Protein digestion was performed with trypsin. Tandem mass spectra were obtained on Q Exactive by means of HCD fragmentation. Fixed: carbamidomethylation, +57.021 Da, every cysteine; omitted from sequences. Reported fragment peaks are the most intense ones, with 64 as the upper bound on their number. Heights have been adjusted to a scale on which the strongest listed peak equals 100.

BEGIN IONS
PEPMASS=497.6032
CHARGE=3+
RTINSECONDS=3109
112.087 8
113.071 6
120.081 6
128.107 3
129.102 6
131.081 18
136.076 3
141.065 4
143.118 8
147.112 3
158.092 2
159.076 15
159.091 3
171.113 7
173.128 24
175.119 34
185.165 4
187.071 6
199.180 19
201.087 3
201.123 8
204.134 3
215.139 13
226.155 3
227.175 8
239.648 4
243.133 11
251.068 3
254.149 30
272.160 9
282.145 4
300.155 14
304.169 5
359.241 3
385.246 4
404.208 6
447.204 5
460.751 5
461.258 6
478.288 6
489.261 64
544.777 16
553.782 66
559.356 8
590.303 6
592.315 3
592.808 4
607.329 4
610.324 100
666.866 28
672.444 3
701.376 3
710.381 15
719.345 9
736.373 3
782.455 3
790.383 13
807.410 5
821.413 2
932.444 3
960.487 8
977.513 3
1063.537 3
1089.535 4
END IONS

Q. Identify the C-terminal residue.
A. Arginine, symbol R.

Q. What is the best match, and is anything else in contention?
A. ASILEGLAEEFRR
Posterior probability: 99%

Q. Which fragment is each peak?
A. 175.119 -> y1 +R, 478.288 -> y3 +FR, 239.648 -> y3(2+), 607.329 -> y4 +E, 304.169 -> y4(2+), 736.373 -> y5 +E, 807.410 -> y6 +A, 404.208 -> y6(2+), 460.751 -> y7(2+) +L, 977.513 -> y8 +G, 489.261 -> y8(2+), 553.782 -> y9(2+) +E, 610.324 -> y10(2+) +L, 666.866 -> y11(2+) +I, 710.381 -> y12(2+) +S, 159.076 -> b2 +AS, 272.160 -> b3 +I, 385.246 -> b4 +L, 158.092 -> y1-NH3, 461.258 -> y3-NH3, 590.303 -> y4-NH3, 719.345 -> y5-NH3, 790.383 -> y6-NH3, 960.487 -> y8-NH3, 1089.535 -> y9-NH3, 544.777 -> y9-H2O(2+), 701.376 -> y12-H2O(2+), 141.065 -> b2-H2O, 254.149 -> b3-H2O, 131.081 -> a2, 143.118 -> int GL-CO, 171.113 -> int GL, 173.128 -> int SI-CO, 187.071 -> int EG, 199.180 -> int IL-CO, 201.087 -> int AE, 201.123 -> int SI, 215.139 -> int LE-CO, 227.175 -> int IL, 243.133 -> int LE, 282.145 -> int LEG-H2O, 300.155 -> int LEG, 112.087 -> immonium R-NH3, 120.081 -> immonium F

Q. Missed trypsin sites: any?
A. 1 altogether: after R12.

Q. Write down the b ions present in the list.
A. b2, b3 and b4.

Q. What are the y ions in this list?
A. y1, y3, y4, y5, y6, y7, y8, y9, y10, y11 and y12.